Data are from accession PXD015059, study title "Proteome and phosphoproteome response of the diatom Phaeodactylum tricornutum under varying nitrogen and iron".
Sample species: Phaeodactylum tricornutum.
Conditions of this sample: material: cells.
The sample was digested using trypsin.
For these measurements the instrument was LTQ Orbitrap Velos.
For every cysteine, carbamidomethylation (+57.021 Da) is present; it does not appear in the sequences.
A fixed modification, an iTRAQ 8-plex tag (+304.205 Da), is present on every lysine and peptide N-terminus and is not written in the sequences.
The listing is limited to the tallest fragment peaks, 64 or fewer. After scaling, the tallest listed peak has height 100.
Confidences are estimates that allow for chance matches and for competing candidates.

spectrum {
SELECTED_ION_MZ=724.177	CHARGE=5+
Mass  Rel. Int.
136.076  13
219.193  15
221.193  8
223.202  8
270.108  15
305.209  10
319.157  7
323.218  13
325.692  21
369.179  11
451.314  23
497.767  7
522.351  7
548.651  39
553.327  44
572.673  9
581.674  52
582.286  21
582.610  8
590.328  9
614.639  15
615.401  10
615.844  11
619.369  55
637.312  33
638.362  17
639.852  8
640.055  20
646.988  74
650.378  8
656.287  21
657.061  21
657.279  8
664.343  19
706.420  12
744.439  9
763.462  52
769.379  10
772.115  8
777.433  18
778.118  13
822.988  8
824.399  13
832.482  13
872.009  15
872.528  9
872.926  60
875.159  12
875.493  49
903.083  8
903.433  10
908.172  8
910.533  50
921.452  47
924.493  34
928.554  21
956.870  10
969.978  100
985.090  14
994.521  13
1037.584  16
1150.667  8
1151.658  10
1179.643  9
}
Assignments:
136.076 immonium Y
270.108 int(PDG)
369.179 int(PDGV)
553.327 b2
582.286 y14+++
614.639 y15+++
646.988 y16+++
650.378 b3
763.462 b4
824.399 y13++
872.926 y14++
910.533 b5
921.452 y15++
969.978 y16++
1179.643 b8
Candidate peptides:
1. TFPLFPDGVATDIPPPPFLWSHDDQYLAR | 0.90
Theoretical neutral mass: 3615.8345 Da | Bonds covered: 9 of 28 | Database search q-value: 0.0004 | From protein: RRM domain-containing protein (PTTT1_LOCUS53452, A0A8J9TZX2) | Location: 289-317 | Taxon: Phaeodactylum tricornutum | Order not fixed by the main ion series: T1-F2, P6-G8, V9-I13, P17-R29